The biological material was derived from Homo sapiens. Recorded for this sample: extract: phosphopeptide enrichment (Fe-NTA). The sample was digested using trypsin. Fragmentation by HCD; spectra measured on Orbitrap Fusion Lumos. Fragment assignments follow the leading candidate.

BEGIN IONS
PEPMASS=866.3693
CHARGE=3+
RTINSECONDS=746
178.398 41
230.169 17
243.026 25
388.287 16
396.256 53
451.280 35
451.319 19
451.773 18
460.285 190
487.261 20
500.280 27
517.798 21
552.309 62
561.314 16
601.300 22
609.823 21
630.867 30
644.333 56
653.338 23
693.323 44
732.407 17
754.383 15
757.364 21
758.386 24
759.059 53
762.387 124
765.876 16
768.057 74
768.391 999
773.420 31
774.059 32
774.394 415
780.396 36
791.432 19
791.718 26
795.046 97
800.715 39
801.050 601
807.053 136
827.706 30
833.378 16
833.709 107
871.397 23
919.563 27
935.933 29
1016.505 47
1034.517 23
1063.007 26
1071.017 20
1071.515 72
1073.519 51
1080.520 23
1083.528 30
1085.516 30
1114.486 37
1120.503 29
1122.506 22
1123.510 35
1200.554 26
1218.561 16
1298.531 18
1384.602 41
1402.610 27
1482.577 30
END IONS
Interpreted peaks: 451.319 y1 +K(tmtpro), 396.256 y4(2+) +PSR, 919.563 y5 +Q, 460.285 y5(2+), 517.798 y6(2+) +D, 601.300 y7(2+) +S(ph), 871.397 b4, 1114.486 b6 +QD, 451.280 y5-H2O(2+), 451.773 y5-NH3(2+), 552.309 y7-H3PO4(2+), 609.823 y8-H3PO4(2+), 693.323 y9-H3PO4(2+), 773.420 b4-H3PO4, 1016.505 b6-H3PO4, 1298.531 b8-H3PO4, 833.709 precursor-H3PO4(3+)
Plausible peptides: {"(tmtpro)-QRS(ph)DQDS(ph)DS(ph)DQPSRK(tmtpro)": 0.85}
Molecular formula: C82[13C]14H162N27[15N]4O46P3
Precursor mass error: +0.3 ppm
Intensity explained: 18%
Cleavages seen: 7 of 14
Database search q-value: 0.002
Neutral mass: 2596.086 Da